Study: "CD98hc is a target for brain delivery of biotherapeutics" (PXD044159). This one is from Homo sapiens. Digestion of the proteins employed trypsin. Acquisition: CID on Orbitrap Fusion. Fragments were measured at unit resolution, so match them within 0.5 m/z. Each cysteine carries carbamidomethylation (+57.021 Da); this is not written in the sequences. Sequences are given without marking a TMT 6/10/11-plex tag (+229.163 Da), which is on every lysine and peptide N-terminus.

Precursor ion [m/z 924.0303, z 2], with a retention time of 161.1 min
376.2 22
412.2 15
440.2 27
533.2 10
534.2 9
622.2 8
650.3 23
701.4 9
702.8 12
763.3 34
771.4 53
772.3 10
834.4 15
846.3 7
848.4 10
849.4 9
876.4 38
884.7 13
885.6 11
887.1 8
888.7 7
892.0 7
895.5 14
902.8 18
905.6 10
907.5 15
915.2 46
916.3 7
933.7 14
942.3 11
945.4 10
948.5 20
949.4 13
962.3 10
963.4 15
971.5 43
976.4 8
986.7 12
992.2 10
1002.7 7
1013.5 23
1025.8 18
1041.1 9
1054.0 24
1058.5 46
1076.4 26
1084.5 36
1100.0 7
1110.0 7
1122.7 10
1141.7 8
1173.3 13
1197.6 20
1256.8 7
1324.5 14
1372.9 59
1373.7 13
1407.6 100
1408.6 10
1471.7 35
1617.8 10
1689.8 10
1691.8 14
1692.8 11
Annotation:
mz,ion
376.2,y1+
771.4,y5+
971.5,y7+
1084.5,y8+
1197.6,y9+
650.3,b3+
763.3,b4+
876.4,b5+
963.4,b6+
1076.4,b7+
1471.7,b11+
945.4,b6-H2O+
1058.5,b7-H2O+
622.2,a3+
848.4,a5+
915.2,precursor-H2O++
772.3,y5+ iso1
Putative peptide: CMELISLPLANK
Conf.: firm
PTMs: only the fixed ones | Molecular formula: C76[13C]8H145N17[15N]2O22S2 | Mass error: -0.1 ppm | Share of listed intensity explained: 41% | Bonds covered: 6 of 11 | Neutral mass: 1846.046 Da